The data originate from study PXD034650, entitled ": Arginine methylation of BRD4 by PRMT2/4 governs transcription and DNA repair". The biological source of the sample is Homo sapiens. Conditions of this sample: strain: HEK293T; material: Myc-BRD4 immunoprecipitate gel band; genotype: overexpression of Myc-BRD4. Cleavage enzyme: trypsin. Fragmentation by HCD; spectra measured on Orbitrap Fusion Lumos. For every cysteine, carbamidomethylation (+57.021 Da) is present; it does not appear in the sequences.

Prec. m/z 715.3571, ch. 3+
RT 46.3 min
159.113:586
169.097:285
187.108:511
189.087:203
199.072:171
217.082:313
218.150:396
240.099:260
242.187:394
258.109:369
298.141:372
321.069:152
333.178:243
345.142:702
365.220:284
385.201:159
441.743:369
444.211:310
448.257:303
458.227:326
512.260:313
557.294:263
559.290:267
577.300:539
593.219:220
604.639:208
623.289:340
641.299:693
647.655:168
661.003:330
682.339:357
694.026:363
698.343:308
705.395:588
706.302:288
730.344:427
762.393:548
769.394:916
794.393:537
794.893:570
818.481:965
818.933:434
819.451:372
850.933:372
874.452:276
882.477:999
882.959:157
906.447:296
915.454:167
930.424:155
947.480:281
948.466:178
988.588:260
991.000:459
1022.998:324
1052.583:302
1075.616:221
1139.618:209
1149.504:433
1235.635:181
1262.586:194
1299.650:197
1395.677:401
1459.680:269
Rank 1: VSEQLKCCSGILKEM[Oxidation]FAK [almost certain]
Modified residues: oxidation on M15
Formula: C91H154N24O29S3
Cleavages seen: 15 of 17
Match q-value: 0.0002
Protein match: Bromodomain-containing protein 4 (BRD4, O60885)
Species: Homo sapiens
Precursor neutral mass: 2143.049 Da
Fragment ions:
159.113 a2+
169.097 b2-H2O+
187.108 b2+
189.087 internal SE-CO
199.072 internal SE-H2O
217.082 internal SE
218.150 y2+
240.099 internal EQ-H2O
242.187 internal LK
258.109 internal EQ
298.141 b3-H2O+
321.069 internal CC
345.142 internal SEQ
365.220 y3+
385.201 y6++
441.743 y7++
444.211 b4+
448.257 y4-CH4SO+
458.227 internal SEQL
512.260 y4+
557.294 b5+
577.300 y5-CH4SO+
623.289 y5-H2O+
641.299 y5+
682.339 y17+++
694.026 precursor-CH4SO+++
698.343 y12-CH4SO++
705.395 y6-CH4SO+
730.344 y12++
762.393 y13-CH4SO++
769.394 y6+
794.393 y13++
794.893 y13++ iso1
818.481 y7-CH4SO+
818.933 y14-CH4SO++
850.933 y14++
882.477 y7+
906.447 y15-NH3++
988.588 y9-CH4SO+
991.000 y17-CH4SO++
1022.998 y17++
1052.583 y9+
1075.616 y10-CH4SO+
1139.618 y10+
1149.504 b10+
1262.586 b11+
1299.650 y11+
1395.677 y12-CH4SO+
1459.680 y12+